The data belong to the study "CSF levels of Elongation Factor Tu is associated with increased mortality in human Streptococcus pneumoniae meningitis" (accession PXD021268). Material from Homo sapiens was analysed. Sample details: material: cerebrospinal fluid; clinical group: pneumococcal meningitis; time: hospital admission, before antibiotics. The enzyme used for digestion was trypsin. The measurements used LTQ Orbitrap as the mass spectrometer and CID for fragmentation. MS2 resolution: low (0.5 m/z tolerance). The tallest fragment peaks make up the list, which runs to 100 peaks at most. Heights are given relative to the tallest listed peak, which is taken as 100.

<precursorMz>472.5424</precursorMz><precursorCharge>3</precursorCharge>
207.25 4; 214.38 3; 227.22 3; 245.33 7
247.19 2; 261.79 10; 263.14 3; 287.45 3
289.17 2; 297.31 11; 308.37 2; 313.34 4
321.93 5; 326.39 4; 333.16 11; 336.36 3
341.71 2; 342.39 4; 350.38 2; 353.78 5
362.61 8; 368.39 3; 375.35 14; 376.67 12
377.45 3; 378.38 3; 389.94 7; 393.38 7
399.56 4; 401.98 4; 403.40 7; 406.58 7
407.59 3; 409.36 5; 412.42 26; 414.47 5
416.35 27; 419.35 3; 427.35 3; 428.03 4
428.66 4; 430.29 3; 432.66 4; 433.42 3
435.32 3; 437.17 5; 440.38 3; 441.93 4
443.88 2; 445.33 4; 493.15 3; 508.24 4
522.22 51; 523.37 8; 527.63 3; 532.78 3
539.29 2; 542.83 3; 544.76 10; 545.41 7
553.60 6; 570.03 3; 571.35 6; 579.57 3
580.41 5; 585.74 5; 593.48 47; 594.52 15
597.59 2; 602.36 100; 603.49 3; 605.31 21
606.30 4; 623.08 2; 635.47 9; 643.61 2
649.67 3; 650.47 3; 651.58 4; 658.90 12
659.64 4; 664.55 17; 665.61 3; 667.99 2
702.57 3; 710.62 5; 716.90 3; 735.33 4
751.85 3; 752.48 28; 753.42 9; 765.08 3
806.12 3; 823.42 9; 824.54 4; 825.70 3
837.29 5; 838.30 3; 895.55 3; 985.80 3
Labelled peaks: no ion series assigned
Peptide: unidentified